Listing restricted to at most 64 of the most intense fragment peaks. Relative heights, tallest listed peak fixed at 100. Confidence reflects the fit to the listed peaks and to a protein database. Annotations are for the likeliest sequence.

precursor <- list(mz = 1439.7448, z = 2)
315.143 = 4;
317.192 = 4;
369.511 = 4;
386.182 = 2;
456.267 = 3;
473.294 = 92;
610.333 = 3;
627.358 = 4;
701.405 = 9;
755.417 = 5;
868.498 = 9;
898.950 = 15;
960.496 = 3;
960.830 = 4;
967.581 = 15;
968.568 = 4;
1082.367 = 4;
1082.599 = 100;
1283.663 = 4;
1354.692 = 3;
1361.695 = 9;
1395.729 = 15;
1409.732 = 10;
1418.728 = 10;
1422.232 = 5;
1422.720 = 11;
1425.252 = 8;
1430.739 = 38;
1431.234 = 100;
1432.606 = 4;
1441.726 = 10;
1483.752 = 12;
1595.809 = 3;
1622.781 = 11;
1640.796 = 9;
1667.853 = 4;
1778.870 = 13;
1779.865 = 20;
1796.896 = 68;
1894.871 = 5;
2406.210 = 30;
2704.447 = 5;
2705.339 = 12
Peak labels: 473.294 y4+, 701.405 y6+, 1395.729 y12+, 1595.809 y14+, 1796.896 y16+, 898.950 y16++, 627.358 b5+, 755.417 b6+, 868.498 b7+, 967.581 b8+, 1082.599 b9+, 1283.663 b11+, 1354.692 b12+, 1483.752 b13+, 1667.853 b15+, 2406.210 b21+, 456.267 y4-NH3+, 960.496 y8-NH3+, 1778.870 y16-H2O+, 1779.865 y16-NH3+, 1894.871 y17-NH3+, 610.333 b5-NH3+, 1430.739 precursor-H2O++, 1431.234 precursor-NH3++, 315.143 internal QW, 386.182 internal AQW
Best candidate: KIAQWQLVDSNAEALSFFELDAARR (prob. 0.90)
Modified residues: none
Molecular formula: C129H200N36O39
Calculated mass: 2877.4773 Da
Error: -0.8 ppm
Bonds covered: 11 of 24
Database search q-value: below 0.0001
Neutral mass: 2877.475 Da
Residues the ladder does not order: K1-W5, S10-N11, A14-L15, S16-E19, L20-D21, A22-R25

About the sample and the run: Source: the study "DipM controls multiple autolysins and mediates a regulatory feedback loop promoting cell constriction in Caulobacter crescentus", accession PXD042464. The origin of the sample is Caulobacter vibrioides. Enzymatic digestion was performed using trypsin. The instrument was Q Exactive Plus, and the fragmentation method was HCD.